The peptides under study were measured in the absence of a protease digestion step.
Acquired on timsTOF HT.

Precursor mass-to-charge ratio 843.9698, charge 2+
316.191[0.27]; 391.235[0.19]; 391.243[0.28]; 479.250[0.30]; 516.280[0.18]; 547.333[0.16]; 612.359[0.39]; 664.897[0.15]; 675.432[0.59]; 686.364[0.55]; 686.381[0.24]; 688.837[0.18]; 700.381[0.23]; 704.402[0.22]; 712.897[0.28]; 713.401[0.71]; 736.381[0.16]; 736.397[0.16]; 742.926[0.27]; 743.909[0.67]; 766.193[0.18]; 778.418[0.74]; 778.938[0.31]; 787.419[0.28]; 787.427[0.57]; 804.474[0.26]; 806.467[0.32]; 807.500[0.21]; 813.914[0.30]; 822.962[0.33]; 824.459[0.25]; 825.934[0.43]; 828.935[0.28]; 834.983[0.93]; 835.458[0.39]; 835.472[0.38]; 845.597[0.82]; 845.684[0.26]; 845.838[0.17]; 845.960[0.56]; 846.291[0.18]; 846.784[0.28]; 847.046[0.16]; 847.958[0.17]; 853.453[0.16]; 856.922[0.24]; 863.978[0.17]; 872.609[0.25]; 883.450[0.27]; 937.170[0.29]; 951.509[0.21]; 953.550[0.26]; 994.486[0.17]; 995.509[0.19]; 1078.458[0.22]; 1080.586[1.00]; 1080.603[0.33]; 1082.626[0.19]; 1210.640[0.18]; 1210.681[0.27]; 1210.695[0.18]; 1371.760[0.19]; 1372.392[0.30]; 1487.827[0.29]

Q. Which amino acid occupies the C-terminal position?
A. Leucine or isoleucine, i.e. L/I.

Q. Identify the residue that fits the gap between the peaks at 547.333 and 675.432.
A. It works out to 128.099, which fits lysine (K) (residue mass 128.095).

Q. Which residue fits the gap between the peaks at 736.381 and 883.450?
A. The two peaks differ by 147.069; this matches phenylalanine (F), residue mass 147.068.

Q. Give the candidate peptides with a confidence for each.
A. TTIYKEFEKRKML
Reliability: 0.99

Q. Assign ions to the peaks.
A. 391.24 [y(3)]; 547.33 [y(4)]; 675.43 [y(5)]; 804.47 [y(6)]; 1080.59 [y(8)]; 1371.76 [y(10)]; 686.38 [y(10)^2]; 742.93 [y(11)^2]; 316.19 [b(3)]; 479.25 [b(4)]; 736.38 [b(6)]; 883.45 [b(7)]; 712.90 [b(11)^2]; 778.42 [b(12)^2]; 994.49 [b(8)-H2O]; 835.46 [parent-NH3^2]